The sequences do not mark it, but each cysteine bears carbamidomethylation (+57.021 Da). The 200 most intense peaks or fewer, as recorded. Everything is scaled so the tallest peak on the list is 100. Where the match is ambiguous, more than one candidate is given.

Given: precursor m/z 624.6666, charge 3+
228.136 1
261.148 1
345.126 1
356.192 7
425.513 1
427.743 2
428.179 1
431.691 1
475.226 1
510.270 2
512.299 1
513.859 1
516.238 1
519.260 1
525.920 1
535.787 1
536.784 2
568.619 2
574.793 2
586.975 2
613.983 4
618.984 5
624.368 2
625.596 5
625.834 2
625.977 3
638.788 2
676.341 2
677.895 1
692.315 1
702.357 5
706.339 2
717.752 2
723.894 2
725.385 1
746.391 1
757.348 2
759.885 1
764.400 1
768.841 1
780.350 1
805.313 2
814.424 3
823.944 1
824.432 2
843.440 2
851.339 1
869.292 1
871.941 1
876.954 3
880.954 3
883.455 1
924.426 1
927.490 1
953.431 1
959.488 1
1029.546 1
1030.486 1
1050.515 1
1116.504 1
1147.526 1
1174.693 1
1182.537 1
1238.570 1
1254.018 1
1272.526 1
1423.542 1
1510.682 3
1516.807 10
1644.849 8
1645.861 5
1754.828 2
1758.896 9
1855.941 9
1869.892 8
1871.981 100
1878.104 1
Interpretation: INQICK(+86.04)NLQYHLNK
Probability correct: 40%
Neutral mass: 1870.978 Da
Peak annotations: 228.14 -> b2 | 356.19 -> b3 | 535.79 -> b8^2 | 618.98 -> precursor-NH3^3 | 702.36 -> y10^2 | 814.42 -> y12-NH3^2 | 843.44 -> b6 | 1029.55 -> y8 | 1516.81 -> y11 | 1644.85 -> y12 | 1645.86 -> y12 isotope | 1758.90 -> y13 | 1871.98 -> precursor

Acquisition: The sample was sourced from Mus musculus. Kidney tissue ground in liquid nitrogen and lysed in 8 M urea with deacetylase inhibitors (NAM, TSA). Proteins reduced with DTT, alkylated with iodoacetamide and digested with trypsin. Lactyl-lysine peptides enriched, analysed by LC-MS/MS on a timsTOF Pro. Sample details: material: kidney. The proteins had been digested by trypsin. What were the spectra measured on? timsTOF Pro. Fragment peaks have been charge-reduced to 1+ wherever their charge could be determined.